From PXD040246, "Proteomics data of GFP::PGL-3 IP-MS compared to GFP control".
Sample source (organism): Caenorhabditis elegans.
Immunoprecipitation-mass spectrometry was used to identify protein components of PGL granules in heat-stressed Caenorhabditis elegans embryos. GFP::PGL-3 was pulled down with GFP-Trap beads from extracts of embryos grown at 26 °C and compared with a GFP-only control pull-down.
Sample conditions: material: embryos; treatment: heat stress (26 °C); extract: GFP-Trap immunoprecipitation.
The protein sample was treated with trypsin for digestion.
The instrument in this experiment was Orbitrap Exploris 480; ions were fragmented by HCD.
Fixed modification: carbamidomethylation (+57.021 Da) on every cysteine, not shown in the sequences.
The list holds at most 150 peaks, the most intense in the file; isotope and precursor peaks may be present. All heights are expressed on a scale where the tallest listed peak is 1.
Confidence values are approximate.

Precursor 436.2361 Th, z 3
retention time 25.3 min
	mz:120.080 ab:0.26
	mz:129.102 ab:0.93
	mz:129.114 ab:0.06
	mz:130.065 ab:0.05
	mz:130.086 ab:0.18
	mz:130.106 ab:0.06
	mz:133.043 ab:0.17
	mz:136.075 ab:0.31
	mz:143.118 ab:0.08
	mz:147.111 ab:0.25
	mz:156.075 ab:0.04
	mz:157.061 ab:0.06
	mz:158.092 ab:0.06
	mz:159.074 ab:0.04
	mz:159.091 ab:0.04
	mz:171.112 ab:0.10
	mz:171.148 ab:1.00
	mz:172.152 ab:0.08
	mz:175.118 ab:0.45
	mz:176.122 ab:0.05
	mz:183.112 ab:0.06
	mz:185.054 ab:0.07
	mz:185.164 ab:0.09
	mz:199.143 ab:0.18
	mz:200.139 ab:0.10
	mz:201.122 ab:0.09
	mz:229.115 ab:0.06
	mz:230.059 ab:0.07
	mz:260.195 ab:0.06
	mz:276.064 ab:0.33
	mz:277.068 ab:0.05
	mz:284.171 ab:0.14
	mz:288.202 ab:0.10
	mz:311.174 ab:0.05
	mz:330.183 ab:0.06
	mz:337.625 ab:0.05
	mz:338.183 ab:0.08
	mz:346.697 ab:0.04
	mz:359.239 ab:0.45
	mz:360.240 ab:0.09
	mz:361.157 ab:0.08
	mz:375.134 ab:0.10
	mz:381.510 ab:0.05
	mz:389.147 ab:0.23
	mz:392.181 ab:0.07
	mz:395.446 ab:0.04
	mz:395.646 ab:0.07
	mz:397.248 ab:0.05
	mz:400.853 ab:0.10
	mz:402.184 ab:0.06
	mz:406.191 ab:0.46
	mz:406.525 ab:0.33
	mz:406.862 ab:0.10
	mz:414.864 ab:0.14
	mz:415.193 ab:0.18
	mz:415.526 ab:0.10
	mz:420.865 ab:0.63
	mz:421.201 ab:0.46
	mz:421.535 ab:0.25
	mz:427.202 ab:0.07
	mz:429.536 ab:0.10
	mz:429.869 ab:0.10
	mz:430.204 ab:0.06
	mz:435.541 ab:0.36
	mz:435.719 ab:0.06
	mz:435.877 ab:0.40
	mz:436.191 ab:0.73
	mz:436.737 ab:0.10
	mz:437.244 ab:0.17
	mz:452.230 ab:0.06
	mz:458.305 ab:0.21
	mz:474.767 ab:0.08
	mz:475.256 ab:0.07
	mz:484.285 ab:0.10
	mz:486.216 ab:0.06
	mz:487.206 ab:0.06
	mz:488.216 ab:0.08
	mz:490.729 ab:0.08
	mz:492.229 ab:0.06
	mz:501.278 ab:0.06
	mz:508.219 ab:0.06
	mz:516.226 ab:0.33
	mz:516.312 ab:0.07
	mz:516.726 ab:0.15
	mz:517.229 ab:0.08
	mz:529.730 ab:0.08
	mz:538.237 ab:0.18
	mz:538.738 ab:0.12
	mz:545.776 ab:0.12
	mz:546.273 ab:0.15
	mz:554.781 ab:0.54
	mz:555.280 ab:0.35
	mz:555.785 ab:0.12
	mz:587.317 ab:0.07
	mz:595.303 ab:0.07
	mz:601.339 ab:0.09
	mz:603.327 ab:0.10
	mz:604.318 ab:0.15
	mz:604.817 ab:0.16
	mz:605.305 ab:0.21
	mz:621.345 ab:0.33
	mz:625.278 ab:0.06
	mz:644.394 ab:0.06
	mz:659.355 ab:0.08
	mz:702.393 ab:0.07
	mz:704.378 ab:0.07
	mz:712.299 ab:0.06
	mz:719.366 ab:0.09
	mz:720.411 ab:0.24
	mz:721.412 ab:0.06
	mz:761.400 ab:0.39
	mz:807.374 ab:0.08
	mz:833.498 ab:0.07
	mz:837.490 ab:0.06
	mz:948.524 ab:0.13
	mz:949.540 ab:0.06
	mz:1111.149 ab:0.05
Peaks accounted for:
147.111  y1
284.171  y2
484.285  y4
621.345  y5
311.174  y5(2+)
720.411  y6
833.498  y7
948.524  y8
474.767  y8(2+)
554.781  y9(2+)
604.318  y10(2+)
199.143  b2
129.102  y1-H2O
130.086  y1-NH3
603.327  y5-H2O
702.393  y6-H2O
545.776  y9-H2O(2+)
546.273  y9-NH3(2+)
595.303  y10-H2O(2+)
171.148  a2
338.183  HSL internal
375.134  VCD internal
389.147  CDI internal
488.216  VCDI internal
133.043  imm. C(cam)
172.152  a2 M+1
555.280  y9(2+) M+1
555.785  y9(2+) M+2
604.817  y10(2+) M+1
721.412  y6 M+1
Best hit: VVCDIVHSLHK, probability 99%
Modifications: only the fixed ones
Molecular formula: C57H95N17O16S
Share of listed intensity explained: 35%
Bond coverage: 9 of 10
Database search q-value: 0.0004
Precursor neutral mass: 1305.686 Da